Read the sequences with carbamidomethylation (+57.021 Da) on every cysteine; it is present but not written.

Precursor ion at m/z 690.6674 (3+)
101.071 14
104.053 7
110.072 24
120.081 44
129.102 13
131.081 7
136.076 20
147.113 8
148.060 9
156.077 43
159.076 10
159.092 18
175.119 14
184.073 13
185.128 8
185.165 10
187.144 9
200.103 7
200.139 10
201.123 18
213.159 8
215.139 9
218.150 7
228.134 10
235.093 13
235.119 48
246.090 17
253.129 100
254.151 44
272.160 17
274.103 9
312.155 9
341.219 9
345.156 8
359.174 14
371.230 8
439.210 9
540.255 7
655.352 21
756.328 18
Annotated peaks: 101.071: imm(Q), 104.053: imm(M), 110.072: imm(H), 131.081: a2+, 156.077: y1+, 159.076: b2+, 159.092: imm(W), 185.165: int(IV-CO), 187.144: int(TI-CO), 200.103: int(AQ), 200.139: int(NL-CO), 201.123: int(LS), 213.159: int(IV), 215.139: int(TI), 228.134: int(NL), 235.119: y2-H2O+, 246.090: int(MN), 253.129: y2+, 254.151: b3-H2O+, 272.160: b3+, 274.103: int(SDA), 341.219: int(NLL), 345.156: int(VMN), 359.174: int(MNL), 371.230: b4+, 439.210: y3+, 540.255: y4+, 756.328: y6+
Matches: {"GTIVMNLLSDAAQSETWPH": "probable"}
Mods: none | Formula: C90H140N24O30S | Cleavages seen: 8 of 18 | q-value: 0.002 | From protein: Ketol-acid reductoisomerase, mitochondrial (ilv-2, P38674) | Observed mass: 2068.980 Da | Peptide ends: one end was not made by the enzyme

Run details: The sample analysed here came from Neurospora crassa. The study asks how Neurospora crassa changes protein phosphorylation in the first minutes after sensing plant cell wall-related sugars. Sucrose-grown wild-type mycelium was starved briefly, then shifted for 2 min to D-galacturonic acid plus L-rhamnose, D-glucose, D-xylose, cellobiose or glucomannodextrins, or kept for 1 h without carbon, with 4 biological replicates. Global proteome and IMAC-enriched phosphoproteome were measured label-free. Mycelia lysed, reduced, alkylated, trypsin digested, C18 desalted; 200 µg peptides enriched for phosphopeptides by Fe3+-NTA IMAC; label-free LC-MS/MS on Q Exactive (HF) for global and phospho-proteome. Sample conditions: strain: FGSC 2489; genotype: wild type; medium: Vogel's salts, pre-grown on 2% sucrose; treatment: glucomannodextrins; dose: 2 mM; time: 2 minute. The peptides come from proteins digested with trypsin.